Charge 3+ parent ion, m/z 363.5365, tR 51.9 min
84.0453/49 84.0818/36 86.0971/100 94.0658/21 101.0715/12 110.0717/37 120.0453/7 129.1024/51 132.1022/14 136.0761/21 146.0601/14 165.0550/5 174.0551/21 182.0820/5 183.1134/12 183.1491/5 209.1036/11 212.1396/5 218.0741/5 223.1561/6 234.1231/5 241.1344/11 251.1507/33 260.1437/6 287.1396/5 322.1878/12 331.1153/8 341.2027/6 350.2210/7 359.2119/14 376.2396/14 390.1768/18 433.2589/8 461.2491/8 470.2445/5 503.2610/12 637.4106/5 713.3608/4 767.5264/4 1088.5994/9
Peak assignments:
182.0820 y1 +Y
390.1768 y3 +HA
503.2610 y4 +L
260.1437 b2 +KM
359.2119 b3 +V
350.2210 b6 2+ +QVL
713.3608 y6-NH3
341.2027 b3-H2O
470.2445 b4-NH3
1088.5994 precursor
322.1878 int(LHA)
84.0453 immonium Q-NH3
84.0818 immonium K-NH3
86.0971 immonium L/I
101.0715 immonium Q
110.0717 immonium H
136.0761 immonium Y
Top hit: KMVQVLHAY
Match confidence: 99%
Close rivals: none in contention
Modifications: none; Explained intensity: 56%; Protein match: Mismatch repair endonuclease PMS2 (PMS2, P54278); Residues: 183-191; Stretches of unproven order: K1-M2, Q4-V5, H7-A8

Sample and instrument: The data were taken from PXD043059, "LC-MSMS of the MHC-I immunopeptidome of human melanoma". The specimen is from Homo sapiens. The sample: extract: MHC class I immunoprecipitated peptides. Sample preparation did not include digestion with a protease. Source instrument: orbitrap.